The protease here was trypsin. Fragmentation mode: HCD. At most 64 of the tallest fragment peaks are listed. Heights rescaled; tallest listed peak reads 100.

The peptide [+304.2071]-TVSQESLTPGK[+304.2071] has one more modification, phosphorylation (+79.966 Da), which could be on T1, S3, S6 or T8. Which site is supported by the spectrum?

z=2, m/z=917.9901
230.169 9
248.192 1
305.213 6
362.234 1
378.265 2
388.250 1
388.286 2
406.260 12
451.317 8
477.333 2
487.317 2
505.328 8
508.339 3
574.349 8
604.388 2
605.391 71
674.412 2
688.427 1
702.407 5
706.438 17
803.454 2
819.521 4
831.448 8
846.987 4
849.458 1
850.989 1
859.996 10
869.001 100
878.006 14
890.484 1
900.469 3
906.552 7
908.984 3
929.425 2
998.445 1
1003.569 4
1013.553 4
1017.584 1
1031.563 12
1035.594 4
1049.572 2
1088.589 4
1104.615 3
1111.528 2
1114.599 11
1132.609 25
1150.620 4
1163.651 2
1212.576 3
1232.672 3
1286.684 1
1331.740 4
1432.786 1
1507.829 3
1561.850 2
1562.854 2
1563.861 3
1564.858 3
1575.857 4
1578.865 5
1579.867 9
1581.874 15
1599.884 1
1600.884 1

The site is S3, and the peptide is written [+304.2071]-TVS[+79.9663]QESLTPGK[+304.2071]. Checked against b1 at 406.260 and b2 at 505.328: S3 fits, no fit for T1. Placement on S3 fits y6 at 906.552, y7 at 1035.594 and y8 at 1163.651; placement on S6 does not. Compatible with y4 at 706.438, y5 at 819.521 and y6 at 906.552: S3. Not compatible: T8.

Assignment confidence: very high
Peak annotations: prec-H3PO4++ = 869.001 | y3 = 605.391 | b8-H3PO4 = 1132.609 | y4 = 706.438 | b7-H3PO4 = 1031.563 | b1 = 406.260 | b5-H3PO4 = 831.448 | b2 = 505.328 | b3-H3PO4 = 574.349 | y1 = 451.317 | y6 = 906.552 | tag ion = 305.213 | b4-H3PO4 = 702.407 | y5 = 819.521 | y10-H3PO4 = 1331.740 | y7 = 1035.594 | y2 = 508.339 | b8-H2O = 1212.576 | y9-H3PO4 = 1232.672 | prec-H2O++ = 908.984 | b7-H2O = 1111.528 | y8 = 1163.651 | b5 = 929.425 | b2-H2O = 487.317 | a1 = 378.265 | a2 = 477.333 | b10-H3PO4 = 1286.684 | b6-H2O = 998.445 | y7-H2O = 1017.584 | y4-H2O = 688.427